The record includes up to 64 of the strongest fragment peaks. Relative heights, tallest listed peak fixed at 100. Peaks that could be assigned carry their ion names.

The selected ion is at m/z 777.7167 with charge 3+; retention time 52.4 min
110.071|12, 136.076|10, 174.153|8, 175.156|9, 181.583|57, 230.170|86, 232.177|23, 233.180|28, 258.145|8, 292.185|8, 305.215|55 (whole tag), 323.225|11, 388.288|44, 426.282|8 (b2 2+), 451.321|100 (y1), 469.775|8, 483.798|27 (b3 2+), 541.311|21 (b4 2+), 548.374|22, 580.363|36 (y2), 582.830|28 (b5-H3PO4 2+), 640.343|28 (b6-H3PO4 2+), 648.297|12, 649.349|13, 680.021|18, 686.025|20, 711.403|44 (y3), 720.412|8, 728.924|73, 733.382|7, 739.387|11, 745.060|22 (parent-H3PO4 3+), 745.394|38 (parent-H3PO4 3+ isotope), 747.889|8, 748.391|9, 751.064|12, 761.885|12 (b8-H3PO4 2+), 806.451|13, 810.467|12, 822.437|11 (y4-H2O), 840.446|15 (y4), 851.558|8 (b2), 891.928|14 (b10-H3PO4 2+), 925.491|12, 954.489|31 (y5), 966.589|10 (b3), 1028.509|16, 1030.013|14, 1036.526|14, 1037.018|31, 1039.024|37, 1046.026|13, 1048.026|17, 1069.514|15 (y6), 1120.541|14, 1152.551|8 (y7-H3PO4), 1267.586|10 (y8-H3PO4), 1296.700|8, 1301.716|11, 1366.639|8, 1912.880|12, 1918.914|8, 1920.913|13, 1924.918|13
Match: [+304.2071]-K[+304.2071]NDDT[+79.9663]DNEMEK[+304.2071]
ID confidence: secure
Molecular formula: C75[13C]21H159N18[15N]6O37PS; Bonds covered: 9 of 10; Protein: Uncharacterized protein (PF3D7_1366300, A0A5K1K933); Order not fixed by the main ion series: K1-N2

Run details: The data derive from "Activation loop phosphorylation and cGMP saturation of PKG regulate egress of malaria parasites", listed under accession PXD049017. The sample material stems from Plasmodium falciparum 3D7. enzyme=trypsin. Setup: Orbitrap Eclipse, HCD.